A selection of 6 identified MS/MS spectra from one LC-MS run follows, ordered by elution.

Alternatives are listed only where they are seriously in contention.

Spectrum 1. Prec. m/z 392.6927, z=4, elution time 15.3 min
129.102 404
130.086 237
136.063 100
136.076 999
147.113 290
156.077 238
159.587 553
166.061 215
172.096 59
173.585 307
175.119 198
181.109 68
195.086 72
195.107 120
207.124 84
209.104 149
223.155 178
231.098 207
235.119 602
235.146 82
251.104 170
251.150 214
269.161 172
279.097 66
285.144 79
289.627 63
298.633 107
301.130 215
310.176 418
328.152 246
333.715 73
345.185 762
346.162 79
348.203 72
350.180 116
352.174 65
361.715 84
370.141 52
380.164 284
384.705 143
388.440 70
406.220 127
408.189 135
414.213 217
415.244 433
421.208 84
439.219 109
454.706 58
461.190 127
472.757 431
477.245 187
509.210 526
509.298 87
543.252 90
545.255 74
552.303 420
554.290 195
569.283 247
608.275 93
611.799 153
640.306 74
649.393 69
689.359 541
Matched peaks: immonium Y (136.076); b3^2 (173.585); y1 (175.119); a2 (181.109); b2 (209.104); b4^2 (231.098); b3-H2O (328.152); y5^2 (333.715); b3 (346.162); b6^2 (370.141); b9^3 (380.164); precursor-NH3^4 (388.440); y6^2 (415.244); b4 (461.190); y7^2 (472.757); y8^2 (554.290); y9^2 (611.799); y5-NH3 (649.393)
Candidate sequences:
1. HAHDYDYVHRVR	0.99
Monoisotopic mass: 1566.7440 Da; Error: -1.5 ppm; Residues the ladder does not order: H1-A2, V8-H9, R10-V11

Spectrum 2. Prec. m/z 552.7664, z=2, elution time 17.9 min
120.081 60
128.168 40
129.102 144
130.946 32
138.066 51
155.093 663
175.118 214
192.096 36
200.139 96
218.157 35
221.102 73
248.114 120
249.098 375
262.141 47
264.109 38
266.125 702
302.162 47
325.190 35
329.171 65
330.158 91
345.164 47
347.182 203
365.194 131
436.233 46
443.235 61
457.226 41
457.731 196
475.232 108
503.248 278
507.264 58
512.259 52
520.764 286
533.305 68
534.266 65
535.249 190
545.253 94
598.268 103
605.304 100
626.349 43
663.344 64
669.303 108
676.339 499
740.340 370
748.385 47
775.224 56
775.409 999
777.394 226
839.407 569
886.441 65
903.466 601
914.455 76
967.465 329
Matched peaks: immonium F (120.081); y1 (175.118); b2-H2O (248.114); b2-NH3 (249.098); b2 (266.125); b3-H2O (347.182); b3 (365.194); b4 (436.233); y8-H2O^2 (475.232); b5 (507.264); precursor-CH4SO^2 (520.764); y4-CH4SO (534.266); y4 (598.268); y5-CH4SO (605.304); y5 (669.303); y6-CH4SO (676.339); y6 (740.340); y7-CH4SO (775.409); y7 (839.407); y8-CH4SO (903.466); y8 (967.465)
Candidate sequences:
1. HQVAAFM(ox)ER	0.99
Monoisotopic mass: 1103.5182 Da; Error: +0.0 ppm; Residues the ladder does not order: F6-E8

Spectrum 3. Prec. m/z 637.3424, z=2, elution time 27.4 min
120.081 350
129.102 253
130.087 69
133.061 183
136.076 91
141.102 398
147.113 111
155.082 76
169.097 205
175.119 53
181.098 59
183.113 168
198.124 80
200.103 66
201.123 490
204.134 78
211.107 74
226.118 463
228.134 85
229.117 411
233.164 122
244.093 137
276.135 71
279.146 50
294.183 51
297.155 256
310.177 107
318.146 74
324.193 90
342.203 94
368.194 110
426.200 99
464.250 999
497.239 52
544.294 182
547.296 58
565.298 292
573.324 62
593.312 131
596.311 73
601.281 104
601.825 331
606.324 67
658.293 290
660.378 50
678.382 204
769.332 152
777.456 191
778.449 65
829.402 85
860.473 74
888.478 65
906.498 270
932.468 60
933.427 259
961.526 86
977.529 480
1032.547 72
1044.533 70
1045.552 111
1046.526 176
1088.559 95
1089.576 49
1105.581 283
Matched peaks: y1-H2O (129.102); y1-NH3 (130.087); immonium Y (136.076); a2 (141.102); y1 (147.113); int PG (155.082); b2 (169.097); int PQ-CO (198.124); int QA (200.103); int EV-CO (201.123); int EV-H2O (211.107); int PQ (226.118); int EV (229.117); b3-H2O (279.146); b3 (297.155); y2 (310.177); int PGY (318.146); int EVL-H2O (324.193); int EVL (342.203); b4 (368.194); int PQAE (426.200); y4 (464.250); b5 (497.239); y10-H2O^2 (544.294); y5-H2O (547.296); y5 (565.298); y11-NH3^2 (593.312); b6 (596.311); y11^2 (601.825); y6-H2O (660.378); y6 (678.382); y7 (777.456); y8-H2O (888.478); y8 (906.498); y9 (977.529); y10-NH3 (1088.559); y10 (1105.581)
Candidate sequences:
1. APQAEVLTPGYK	0.99
Monoisotopic mass: 1272.6714 Da; Error: -0.9 ppm; Residues the ladder does not order: P9-G10

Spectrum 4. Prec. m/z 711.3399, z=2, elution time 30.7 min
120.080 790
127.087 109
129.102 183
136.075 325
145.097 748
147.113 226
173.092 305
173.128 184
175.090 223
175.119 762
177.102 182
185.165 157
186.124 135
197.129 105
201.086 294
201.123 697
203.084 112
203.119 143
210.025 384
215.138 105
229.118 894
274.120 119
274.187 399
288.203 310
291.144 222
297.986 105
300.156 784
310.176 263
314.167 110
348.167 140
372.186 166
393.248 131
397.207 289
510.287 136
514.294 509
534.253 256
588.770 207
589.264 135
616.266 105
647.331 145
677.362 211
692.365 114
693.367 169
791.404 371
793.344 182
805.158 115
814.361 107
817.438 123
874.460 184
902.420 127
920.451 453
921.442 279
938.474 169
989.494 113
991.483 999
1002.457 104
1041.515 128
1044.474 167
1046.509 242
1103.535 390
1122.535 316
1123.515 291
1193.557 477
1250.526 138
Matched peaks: immonium Y (136.075); int EA-CO (173.092); int AM-CO (175.090); y1 (175.119); int EA (201.086); a2 (201.123); int AM (203.084); b2 (229.118); int AMA (274.120); y2 (288.203); b3 (300.156); y4 (514.294); y10-NH3^2 (588.770); y5 (677.362); y6 (791.404); y7 (920.451); y8 (991.483); y10 (1193.557)
Candidate sequences:
1. VEAMAENYPEIR	0.99
Monoisotopic mass: 1420.6657 Da; Error: -0.3 ppm; Residues the ladder does not order: V1-E2, P9-E10

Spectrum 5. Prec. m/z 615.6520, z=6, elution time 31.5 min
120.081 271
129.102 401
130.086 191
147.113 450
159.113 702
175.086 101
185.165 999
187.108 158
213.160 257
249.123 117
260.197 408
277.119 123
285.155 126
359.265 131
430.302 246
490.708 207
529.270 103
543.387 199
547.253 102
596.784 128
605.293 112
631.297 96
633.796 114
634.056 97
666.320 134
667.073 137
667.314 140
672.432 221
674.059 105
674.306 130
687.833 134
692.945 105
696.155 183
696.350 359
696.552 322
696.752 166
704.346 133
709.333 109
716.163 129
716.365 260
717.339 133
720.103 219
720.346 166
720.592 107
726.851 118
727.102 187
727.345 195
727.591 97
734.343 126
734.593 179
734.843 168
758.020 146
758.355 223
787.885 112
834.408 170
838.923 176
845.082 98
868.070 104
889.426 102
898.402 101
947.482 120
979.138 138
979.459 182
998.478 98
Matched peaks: y1-H2O (129.102); y1-NH3 (130.086); y1 (147.113); a2 (185.165); b2 (213.160); y2 (260.197); y3 (359.265); y4 (430.302); y5 (543.387); b10^2 (596.784); y6 (672.432); b12-H2O^2 (687.833); y14^2 (838.923)
Candidate sequences:
1. IVSTQHHHHDLSVATLHVHINHDDC(cam)LEIAVLK	0.90
Monoisotopic mass: 3687.8692 Da; Error: -0.2 ppm; Residues the ladder does not order: I1-V2, S3-D10, L11-V18, H19-L26

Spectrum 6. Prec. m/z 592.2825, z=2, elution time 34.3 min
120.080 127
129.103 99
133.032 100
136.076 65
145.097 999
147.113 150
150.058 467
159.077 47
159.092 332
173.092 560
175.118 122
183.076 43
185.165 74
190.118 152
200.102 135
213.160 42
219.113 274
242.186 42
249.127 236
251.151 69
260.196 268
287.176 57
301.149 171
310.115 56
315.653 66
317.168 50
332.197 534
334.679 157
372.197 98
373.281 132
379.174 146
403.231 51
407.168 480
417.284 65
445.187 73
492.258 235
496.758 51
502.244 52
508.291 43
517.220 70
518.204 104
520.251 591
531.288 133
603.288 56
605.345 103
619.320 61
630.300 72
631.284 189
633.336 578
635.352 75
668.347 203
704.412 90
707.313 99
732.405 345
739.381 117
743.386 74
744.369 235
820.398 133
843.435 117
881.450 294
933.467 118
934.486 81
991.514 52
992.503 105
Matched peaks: immonium F (120.080); immonium W (159.092); y1 (175.118); y5^2 (334.679); y3 (403.231); b3 (445.187); y4 (531.288); y5 (668.347); y6 (739.381)
Candidate sequences:
1. (pyro)-QFWAHQVER	0.90
Monoisotopic mass: 1182.5570 Da; Error: -5.6 ppm; Residues the ladder does not order: Q1-W3, V7-E8

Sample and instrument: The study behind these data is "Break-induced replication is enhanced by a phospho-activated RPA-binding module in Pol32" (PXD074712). Species listed for the study: Escherichia coli and Saccharomyces cerevisiae. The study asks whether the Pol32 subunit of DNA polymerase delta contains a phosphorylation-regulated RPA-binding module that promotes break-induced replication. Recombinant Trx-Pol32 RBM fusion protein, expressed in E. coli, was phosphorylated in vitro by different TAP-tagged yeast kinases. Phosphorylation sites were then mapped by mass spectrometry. Proteolytic enzyme: trypsin. Instrument used: Orbitrap Exploris 480. Fragmentation used: HCD.